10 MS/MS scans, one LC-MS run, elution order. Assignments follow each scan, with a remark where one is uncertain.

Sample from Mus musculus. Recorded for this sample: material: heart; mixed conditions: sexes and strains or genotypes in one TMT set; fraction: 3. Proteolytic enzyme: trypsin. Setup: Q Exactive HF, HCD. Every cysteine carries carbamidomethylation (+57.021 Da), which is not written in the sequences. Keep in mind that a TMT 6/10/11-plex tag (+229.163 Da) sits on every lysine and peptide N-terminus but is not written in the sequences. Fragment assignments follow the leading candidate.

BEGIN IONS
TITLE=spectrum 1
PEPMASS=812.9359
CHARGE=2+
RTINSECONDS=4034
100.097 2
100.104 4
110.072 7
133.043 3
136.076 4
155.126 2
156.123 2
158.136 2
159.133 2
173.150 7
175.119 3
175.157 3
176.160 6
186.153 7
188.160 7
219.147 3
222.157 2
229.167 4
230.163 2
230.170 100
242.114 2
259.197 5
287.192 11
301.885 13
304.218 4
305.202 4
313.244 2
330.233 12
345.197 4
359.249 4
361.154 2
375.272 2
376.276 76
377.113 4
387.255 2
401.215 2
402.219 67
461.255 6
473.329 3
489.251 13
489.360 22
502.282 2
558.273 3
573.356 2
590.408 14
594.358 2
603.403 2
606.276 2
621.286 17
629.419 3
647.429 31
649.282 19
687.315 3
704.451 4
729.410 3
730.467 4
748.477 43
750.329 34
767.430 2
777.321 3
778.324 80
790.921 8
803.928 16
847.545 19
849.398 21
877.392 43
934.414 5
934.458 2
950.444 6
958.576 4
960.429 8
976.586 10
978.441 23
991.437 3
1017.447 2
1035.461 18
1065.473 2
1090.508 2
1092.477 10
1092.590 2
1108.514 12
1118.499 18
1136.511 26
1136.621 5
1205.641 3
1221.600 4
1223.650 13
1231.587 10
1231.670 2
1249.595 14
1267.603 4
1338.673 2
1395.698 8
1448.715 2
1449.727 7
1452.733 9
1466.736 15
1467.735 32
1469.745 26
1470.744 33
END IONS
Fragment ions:
133.04 Imm-C(cam)
230.17 cleaved tag
259.20 a1
287.19 b1
359.25 y1-NH3
376.28 y1
377.11 internal SCE
402.22 b2
461.26 a3
489.25 b3
489.36 y2
590.41 y3
621.29 a4
629.42 y4-H2O
647.43 y4
649.28 b4
730.47 y5-H2O
748.48 y5
750.33 a5
778.32 b5
803.93 parent-H2O++
847.55 y6
849.40 a6
877.39 b6
950.44 a7
958.58 y7-H2O
960.43 b7-H2O
976.59 y7
978.44 b7
1017.45 b8-H2O
1035.46 b8
1108.51 a9
1118.50 b9-H2O
1136.51 b9
1136.62 y8
1205.64 y9-H2O
1221.60 a10
1223.65 y9
1231.59 b10-H2O
1249.60 b10
1338.67 y10
Assignment: GDSCEVTGTIK
Match probability: 0.99
Bond coverage: 10 of 10 | Protein's organism: Mus musculus

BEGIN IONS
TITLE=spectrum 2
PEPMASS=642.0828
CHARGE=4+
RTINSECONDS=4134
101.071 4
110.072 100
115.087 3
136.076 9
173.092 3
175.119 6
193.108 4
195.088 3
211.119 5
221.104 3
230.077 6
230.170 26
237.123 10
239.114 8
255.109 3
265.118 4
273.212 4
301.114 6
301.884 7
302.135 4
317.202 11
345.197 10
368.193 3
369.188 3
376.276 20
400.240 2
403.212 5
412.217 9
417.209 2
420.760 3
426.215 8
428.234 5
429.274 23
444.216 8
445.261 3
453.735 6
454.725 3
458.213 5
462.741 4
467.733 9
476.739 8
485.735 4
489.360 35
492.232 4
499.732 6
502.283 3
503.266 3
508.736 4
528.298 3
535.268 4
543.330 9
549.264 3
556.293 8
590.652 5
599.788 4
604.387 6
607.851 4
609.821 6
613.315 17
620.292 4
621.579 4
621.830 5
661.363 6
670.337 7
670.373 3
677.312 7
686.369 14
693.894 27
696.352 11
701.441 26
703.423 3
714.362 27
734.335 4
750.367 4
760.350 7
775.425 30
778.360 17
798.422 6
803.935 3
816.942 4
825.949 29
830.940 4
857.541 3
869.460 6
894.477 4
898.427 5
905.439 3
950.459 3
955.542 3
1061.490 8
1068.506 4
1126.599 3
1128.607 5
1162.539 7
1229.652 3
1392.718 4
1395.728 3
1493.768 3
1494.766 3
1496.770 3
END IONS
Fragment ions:
101.07 Imm-Q
110.07 Imm-H
136.08 Imm-Y
173.09 internal TA
211.12 internal TH-CO
221.10 internal TH-H2O
230.17 cleaved tag
237.12 internal TY-CO
239.11 internal TH
265.12 internal TY
302.14 internal TAE
317.20 a1
345.20 b1
369.19 internal DRP
376.28 y1
420.76 y5-NH3++
428.23 b2-CH4SO
429.27 y5++
458.21 b6++
489.36 y2
492.23 b2
499.73 b7-H2O++
508.74 b7++
543.33 y7++
556.29 b3-CH4SO
604.39 y3
607.85 y8++
613.32 b4-CH4SO
620.29 b3
677.31 b4
693.89 y10++
701.44 y4
714.36 b5-CH4SO
750.37 a5
760.35 b5-H2O
775.43 y11++
778.36 b5
816.94 y12-H2O++
825.95 y12++
857.54 y5
894.48 y13++
955.54 y6-NH3
Assignment: DM(+15.99)QGTHTYTAELDRPDIK
Match probability: 0.99
Bond coverage: 15 of 17 | Protein's organism: Mus musculus

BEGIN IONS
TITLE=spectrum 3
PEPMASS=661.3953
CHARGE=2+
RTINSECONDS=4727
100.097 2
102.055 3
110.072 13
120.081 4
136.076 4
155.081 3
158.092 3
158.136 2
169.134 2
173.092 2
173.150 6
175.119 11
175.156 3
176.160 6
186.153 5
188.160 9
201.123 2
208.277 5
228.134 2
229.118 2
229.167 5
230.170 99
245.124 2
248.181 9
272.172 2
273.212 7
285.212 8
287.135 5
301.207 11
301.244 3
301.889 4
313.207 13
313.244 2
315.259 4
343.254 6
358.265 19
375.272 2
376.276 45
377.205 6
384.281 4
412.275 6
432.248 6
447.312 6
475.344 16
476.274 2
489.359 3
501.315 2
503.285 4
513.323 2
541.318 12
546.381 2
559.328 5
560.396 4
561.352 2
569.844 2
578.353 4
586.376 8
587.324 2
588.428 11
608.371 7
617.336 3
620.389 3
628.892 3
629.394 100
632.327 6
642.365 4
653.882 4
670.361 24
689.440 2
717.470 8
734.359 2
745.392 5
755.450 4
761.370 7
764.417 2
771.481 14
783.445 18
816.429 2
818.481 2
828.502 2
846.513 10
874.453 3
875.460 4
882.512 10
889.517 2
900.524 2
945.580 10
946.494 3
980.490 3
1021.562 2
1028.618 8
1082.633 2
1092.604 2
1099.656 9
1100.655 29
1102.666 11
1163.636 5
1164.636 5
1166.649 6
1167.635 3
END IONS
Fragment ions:
102.06 Imm-E
230.17 cleaved tag
358.27 y1-H2O
376.28 y1
377.21 b1
412.28 b2-CH4SO
475.34 y2
476.27 b2
541.32 b3-CH4SO
588.43 y3
629.39 parent-CH4SO++
670.36 b4-CH4SO
717.47 y4
734.36 b4
783.45 b5-CH4SO
828.50 y5-H2O
846.51 y5
882.51 b6-CH4SO
945.58 y6
Assignment: M(+15.99)VEEIVK
Match probability: 0.90
Bond coverage: 6 of 6 | Protein's organism: Mus musculus
Likely interfering peptide: LTDADAMK, charge 2, m/z 661.87; its peaks: b3 559.33, y3 578.35, b5 745.39, y5 764.42, b6 816.43, y7 980.49

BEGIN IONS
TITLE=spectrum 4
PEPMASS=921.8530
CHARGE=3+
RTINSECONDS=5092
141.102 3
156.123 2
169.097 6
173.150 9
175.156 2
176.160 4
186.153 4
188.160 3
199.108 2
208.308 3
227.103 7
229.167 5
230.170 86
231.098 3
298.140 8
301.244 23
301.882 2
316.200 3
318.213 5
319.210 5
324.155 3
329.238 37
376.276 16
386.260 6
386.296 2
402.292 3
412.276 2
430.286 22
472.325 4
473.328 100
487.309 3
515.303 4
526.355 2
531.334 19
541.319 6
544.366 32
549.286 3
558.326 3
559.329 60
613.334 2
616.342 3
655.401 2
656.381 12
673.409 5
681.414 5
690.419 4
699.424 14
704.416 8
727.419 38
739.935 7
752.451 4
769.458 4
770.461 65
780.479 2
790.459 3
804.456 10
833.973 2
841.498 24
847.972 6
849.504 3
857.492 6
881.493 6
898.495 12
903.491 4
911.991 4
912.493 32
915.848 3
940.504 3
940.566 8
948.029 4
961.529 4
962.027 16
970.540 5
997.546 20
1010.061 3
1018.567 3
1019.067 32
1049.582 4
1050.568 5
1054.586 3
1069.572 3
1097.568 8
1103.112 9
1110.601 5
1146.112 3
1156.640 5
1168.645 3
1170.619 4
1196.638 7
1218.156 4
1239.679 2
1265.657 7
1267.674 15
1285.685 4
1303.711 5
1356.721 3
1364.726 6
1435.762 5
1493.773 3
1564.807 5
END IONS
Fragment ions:
141.10 internal PA-CO
169.10 internal PA
199.11 internal EP-CO
227.10 internal EP
230.17 cleaved tag
231.10 internal TE
298.14 internal EPA
301.24 a1
324.16 internal PPE
329.24 b1
376.28 y1
402.29 a2
412.28 b2-H2O
430.29 b2
473.33 y2
487.31 internal EK
526.36 y3-H2O
531.33 a3
541.32 b3-H2O
544.37 y3
559.33 b3
655.40 y4-H2O
656.38 b4
673.41 y4
681.41 internal PPEK
699.42 a5
704.42 b9++
727.42 b5
739.94 b10++
752.45 y5-H2O
770.46 y5
804.46 b11++
841.50 y6
847.97 b12++
849.50 internal PAPPEK
857.49 y12++
881.49 internal PPEKAE
903.49 b13-H2O++
912.49 b13++
915.85 parent-H2O+++
940.57 y7
961.53 y14-H2O++
962.03 b14++
970.54 y14++
997.55 b15++
1010.06 y15-H2O++
1019.07 y15++
1050.57 b8
1054.59 y16++
1103.11 y17++
1110.60 b17++
1146.11 b18++
1156.64 y9
1218.16 y19++
1267.67 y10-H2O
1285.69 y10
1356.72 y11
Assignment: VTEPAPPEKAESEVAPEAPK
Match probability: 0.99
Bond coverage: 18 of 19 | Protein's organism: Mus musculus

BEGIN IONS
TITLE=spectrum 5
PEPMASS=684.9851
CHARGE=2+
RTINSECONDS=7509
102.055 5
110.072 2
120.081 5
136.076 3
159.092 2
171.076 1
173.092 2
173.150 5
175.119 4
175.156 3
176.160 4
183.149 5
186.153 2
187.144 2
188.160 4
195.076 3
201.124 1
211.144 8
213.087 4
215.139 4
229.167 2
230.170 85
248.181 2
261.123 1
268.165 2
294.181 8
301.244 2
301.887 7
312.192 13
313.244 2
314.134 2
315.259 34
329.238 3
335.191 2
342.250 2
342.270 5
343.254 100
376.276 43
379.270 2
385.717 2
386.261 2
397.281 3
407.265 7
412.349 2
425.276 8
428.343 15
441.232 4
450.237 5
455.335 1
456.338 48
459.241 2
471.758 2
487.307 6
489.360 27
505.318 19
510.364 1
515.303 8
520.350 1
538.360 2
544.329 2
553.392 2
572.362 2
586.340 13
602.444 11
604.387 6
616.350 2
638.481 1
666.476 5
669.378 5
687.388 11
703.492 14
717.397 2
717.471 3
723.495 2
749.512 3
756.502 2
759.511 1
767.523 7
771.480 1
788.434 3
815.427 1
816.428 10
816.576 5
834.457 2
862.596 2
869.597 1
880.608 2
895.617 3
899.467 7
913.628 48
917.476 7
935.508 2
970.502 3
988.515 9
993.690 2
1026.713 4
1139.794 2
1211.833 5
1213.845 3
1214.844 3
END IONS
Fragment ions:
183.15 internal IP-CO
187.14 internal LT-CO
211.14 internal IP
215.14 internal LT
230.17 cleaved tag
294.18 internal PLT-H2O
312.19 internal PLT
315.26 a1
343.25 b1
376.28 y1
425.28 internal IPLT
428.34 a2
456.34 b2
489.36 y2
538.36 internal PLTII
553.39 b3
602.44 y3
638.48 a4
666.48 b4
703.49 y4
749.51 b5-H2O
767.52 b5
816.58 y5
862.60 b6-H2O
880.61 b6
895.62 y6-H2O
913.63 y6
993.69 b7
1026.71 y7
Assignment: LIPLTIIK
Match probability: 0.99
Bond coverage: 7 of 7 | Protein's organism: Mus musculus

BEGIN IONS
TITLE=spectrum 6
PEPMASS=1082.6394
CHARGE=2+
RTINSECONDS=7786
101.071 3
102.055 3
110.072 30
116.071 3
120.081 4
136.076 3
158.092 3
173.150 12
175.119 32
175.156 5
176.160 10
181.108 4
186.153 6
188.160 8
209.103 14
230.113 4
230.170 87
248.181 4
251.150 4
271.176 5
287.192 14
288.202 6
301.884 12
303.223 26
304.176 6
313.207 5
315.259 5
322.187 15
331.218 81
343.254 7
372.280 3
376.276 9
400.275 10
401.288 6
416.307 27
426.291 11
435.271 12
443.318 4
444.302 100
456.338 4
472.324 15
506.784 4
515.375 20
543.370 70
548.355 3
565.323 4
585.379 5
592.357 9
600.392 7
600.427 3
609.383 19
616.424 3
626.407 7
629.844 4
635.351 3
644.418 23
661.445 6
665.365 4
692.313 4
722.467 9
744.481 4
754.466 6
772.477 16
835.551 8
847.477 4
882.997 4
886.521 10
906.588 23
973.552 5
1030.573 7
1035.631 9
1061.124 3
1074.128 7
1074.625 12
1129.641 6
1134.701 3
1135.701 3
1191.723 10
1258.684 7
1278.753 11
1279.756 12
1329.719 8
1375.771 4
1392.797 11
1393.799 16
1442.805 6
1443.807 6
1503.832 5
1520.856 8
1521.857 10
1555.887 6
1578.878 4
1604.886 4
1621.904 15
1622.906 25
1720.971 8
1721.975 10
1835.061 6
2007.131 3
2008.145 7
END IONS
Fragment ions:
101.07 Imm-Q
102.06 Imm-E
110.07 Imm-H
158.09 y1-NH3
175.12 y1
181.11 internal HA-CO
209.10 internal HA
230.11 internal TQ
230.17 cleaved tag
251.15 internal IH
271.18 y2-NH3
288.20 y2
303.22 a1
322.19 internal IHA
331.22 b1
401.29 y3
416.31 a2
426.29 b2-H2O
435.27 internal ALIH
444.30 b2
472.32 y4
515.38 a3
543.37 b3
592.36 y5-NH3
609.38 y5
616.42 a4
626.41 b4-H2O
644.42 b4
722.47 y6
744.48 a5
754.47 b5-H2O
772.48 b5
835.55 y7
886.52 b6
906.59 y8
973.55 b7
1030.57 b8
1035.63 y9
1074.13 parent-NH3++
1074.63 parent-NH3++ isotope
1129.64 b9
1134.70 y10
1135.70 y10 isotope
1191.72 y11
1258.68 b10
1278.75 y12
1279.76 y12 isotope
1329.72 b11
1375.77 y13-NH3
1392.80 y13
1393.80 y13 isotope
1442.81 b12
1443.81 b12 isotope
1503.83 y14-NH3
1520.86 y14
1521.86 y14 isotope
1555.89 b13
1604.89 y15-NH3
1621.90 y15
1622.91 y15 isotope
1720.97 y16
1721.98 y16 isotope
Assignment: TLVTQNSGVEALIHAILR
Match probability: 0.99
Bond coverage: 17 of 17 | Protein's organism: Mus musculus

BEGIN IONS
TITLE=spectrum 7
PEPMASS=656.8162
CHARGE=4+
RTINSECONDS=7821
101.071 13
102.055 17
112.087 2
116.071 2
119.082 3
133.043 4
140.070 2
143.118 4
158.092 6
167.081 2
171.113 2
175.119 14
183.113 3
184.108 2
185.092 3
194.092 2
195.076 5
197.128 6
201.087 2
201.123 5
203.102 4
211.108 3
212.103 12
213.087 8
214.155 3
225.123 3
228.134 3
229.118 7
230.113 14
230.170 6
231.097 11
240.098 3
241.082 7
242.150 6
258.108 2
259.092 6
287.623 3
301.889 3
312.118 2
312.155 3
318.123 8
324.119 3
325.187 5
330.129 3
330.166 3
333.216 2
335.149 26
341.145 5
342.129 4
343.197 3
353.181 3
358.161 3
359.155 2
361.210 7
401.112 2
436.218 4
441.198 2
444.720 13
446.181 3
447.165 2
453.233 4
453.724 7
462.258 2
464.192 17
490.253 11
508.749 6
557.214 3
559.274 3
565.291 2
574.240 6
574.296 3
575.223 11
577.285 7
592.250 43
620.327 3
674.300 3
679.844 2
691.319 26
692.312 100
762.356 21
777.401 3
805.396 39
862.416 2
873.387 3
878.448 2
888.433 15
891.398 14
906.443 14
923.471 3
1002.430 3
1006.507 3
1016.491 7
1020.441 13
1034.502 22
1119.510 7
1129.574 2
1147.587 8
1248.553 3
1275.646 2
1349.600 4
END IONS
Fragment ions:
101.07 Imm-Q
102.06 Imm-E
112.09 Imm-R-NH3
133.04 Imm-C(cam)
143.12 internal AV-CO
158.09 y1-NH3
171.11 internal AV
175.12 y1
201.09 internal EA
201.12 internal DL-CO
203.10 internal TE-CO
212.10 internal TQ-H2O
213.09 internal TE-H2O
214.16 internal QL-CO
228.13 internal VQ
229.12 internal DL
230.11 internal TQ
230.17 cleaved tag
231.10 internal TE
240.10 internal QE-H2O
241.08 internal EE-H2O
242.15 internal QL
258.11 internal QE
259.09 internal EE
287.62 y4-H2O++
312.12 internal EEA-H2O
312.16 internal DLT-H2O
318.12 y2-NH3
325.19 internal LTQ-H2O
330.13 internal EEA
330.17 internal DLT
333.22 a1
335.15 y2
341.15 internal QTE-H2O
343.20 internal LTQ
358.16 internal EVE
359.16 internal QTE
361.21 b1
446.18 y3-H2O
447.17 y3-NH3
462.26 a2
464.19 y3
490.25 b2
559.27 b3-H2O
574.24 y4-H2O
575.22 y4-NH3
577.29 b3
592.25 y4
674.30 b4-H2O
691.32 y5
692.31 b4
762.36 y6
777.40 a5
805.40 b5
873.39 y7-H2O
878.45 a6
888.43 b6-H2O
891.40 y7
906.44 b6
1002.43 y8-H2O
1006.51 a7
1016.49 b7-H2O
1020.44 y8
1034.50 b7
1119.51 y9
1129.57 b8-H2O
1147.59 b8
1248.55 y10
1275.65 b9
1349.60 y11
Assignment: MESDLTQLQTEVEEAVQECR
Match probability: 0.99
Bond coverage: 19 of 19 | Protein's organism: Mus musculus

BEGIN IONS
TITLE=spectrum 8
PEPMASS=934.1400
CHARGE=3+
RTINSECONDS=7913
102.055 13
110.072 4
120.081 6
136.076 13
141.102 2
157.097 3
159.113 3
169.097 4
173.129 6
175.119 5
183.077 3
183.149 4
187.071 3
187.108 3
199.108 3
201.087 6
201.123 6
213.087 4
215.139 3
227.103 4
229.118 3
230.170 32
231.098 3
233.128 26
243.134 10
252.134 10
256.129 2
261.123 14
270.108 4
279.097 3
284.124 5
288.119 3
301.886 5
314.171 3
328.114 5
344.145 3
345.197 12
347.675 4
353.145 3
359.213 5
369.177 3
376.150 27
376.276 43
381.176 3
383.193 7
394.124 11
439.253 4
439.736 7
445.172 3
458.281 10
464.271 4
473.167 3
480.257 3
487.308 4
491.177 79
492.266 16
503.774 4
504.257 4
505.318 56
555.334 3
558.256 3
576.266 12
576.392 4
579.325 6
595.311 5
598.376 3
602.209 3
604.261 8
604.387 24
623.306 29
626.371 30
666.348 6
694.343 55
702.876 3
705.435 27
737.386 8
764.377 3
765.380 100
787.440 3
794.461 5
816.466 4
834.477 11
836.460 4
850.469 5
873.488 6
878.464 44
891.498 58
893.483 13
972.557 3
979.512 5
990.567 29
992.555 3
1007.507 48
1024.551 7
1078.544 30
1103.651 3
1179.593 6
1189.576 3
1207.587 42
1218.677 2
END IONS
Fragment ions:
102.06 Imm-E
120.08 Imm-F
136.08 Imm-Y
157.10 internal VG
173.13 internal TV-CO
183.08 internal EA-H2O
187.07 internal GE
199.11 internal EP-CO
201.09 internal EA
201.12 internal TV
213.09 internal ET-H2O
215.14 internal LE-CO
227.10 internal EP
229.12 internal DI
230.17 cleaved tag
231.10 internal ET
233.13 internal PY-CO
243.13 internal LE
261.12 internal PY
270.11 internal GET-H2O
279.10 internal YD
288.12 internal GET
314.17 internal ALE
344.15 internal DDI
345.20 b1
376.15 internal PYD
376.28 y1
394.12 internal YDD
464.27 a2
487.31 y2-H2O
491.18 internal PYDD
492.27 b2
505.32 y2
595.31 a3
604.26 internal PYDDI
604.39 y3
623.31 b3
666.35 a4
694.34 b4
705.44 y4
737.39 a5
765.38 b5
816.47 y5-H2O
834.48 y5
850.47 a6
873.49 y6-H2O
878.46 b6
891.50 y6
972.56 y7-H2O
979.51 a7
990.57 y7
1007.51 b7
1078.54 b8
1103.65 y8
1179.59 a9
1189.58 b9-H2O
1207.59 b9
1218.68 y9
Assignment: DFMAALEAEPYDDIVGETVEK
Match probability: 0.99
Bond coverage: 18 of 20 | Protein's organism: Mus musculus

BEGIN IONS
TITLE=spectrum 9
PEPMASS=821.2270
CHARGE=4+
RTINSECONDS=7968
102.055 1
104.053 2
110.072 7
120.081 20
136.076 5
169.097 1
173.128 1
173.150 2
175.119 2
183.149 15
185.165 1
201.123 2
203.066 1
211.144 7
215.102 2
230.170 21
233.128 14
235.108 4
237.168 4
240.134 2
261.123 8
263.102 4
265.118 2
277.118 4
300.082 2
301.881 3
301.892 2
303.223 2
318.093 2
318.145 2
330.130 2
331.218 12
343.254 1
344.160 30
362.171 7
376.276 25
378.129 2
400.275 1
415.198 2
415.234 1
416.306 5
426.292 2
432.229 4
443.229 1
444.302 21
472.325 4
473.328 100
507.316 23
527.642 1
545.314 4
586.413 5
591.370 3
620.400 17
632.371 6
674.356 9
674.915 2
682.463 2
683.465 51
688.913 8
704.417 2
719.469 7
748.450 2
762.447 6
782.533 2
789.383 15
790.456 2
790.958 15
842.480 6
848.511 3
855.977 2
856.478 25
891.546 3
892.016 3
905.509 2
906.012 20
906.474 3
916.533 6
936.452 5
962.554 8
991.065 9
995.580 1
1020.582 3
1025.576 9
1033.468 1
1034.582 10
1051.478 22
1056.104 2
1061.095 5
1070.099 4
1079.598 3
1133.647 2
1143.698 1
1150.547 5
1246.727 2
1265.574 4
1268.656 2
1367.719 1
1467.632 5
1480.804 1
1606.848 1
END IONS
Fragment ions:
104.05 Imm-M
120.08 Imm-F
136.08 Imm-Y
169.10 internal AP
173.13 internal TV-CO
183.15 internal IP-CO
201.12 internal TV
203.07 internal SD
211.14 internal IP
230.17 cleaved tag
233.13 internal PY-CO
237.17 y2++
261.12 internal PY
265.12 internal YT
303.22 a1
331.22 b1
344.16 internal PYT-H2O
362.17 internal PYT
376.28 y1
416.31 a2
426.29 b2-H2O
444.30 b2
473.33 y2
586.41 y3
632.37 b7++
683.47 y4
688.91 b8++
704.42 b4
762.45 b9++
782.53 y5
790.96 b10++
856.48 b11++
906.01 b12++
906.47 b6
962.55 b13++
991.07 b14++
1025.58 b15-H2O++
1034.58 b15++
1061.10 b16-H2O++
1070.10 b16++
1143.70 y8
Assignment: TIPYSDKLFGMVLGSAPYTVPLPK
Match probability: 0.99
Bond coverage: 19 of 23 | Protein's organism: Mus musculus

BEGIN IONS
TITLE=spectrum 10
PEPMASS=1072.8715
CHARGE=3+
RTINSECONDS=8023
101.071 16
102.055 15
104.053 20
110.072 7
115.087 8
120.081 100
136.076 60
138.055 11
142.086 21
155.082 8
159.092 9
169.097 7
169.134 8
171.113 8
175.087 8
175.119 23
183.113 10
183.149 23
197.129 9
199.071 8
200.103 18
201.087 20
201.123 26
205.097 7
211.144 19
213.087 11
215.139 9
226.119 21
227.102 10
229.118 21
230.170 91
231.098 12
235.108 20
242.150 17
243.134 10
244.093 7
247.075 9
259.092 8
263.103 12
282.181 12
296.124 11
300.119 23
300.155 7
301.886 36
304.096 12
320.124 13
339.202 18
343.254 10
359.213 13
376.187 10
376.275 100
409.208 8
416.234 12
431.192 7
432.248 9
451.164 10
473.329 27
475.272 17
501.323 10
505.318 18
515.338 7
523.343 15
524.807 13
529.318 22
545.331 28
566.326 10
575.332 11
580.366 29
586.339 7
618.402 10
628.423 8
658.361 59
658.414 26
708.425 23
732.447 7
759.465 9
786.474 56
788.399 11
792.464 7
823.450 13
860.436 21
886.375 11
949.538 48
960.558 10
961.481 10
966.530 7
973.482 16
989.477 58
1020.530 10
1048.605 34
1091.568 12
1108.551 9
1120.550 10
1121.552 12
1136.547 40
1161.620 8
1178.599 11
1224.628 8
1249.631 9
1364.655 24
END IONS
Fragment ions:
101.07 Imm-Q
102.06 Imm-E
104.05 Imm-M
120.08 Imm-F
136.08 Imm-Y
230.17 cleaved tag
376.28 y1
432.25 b2
523.34 y2
545.33 b3
580.37 y3
658.41 b4
708.43 y4
786.47 b5
823.45 y5
949.54 b6
1020.53 y7-CH4SO
1048.61 b7
1091.57 y8-CH4SO
1178.60 y9-CH4SO
Assignment: MAILQYVTESMAYMLSANM(+15.99)DQGFK
Match probability: 0.45
Close rivals: MAILQYVTESMAYM(+15.99)LSANMDQGFK, 0.25; MAILQYVTESM(+15.99)AYMLSANMDQGFK, 0.20
Protein's organism: Mus musculus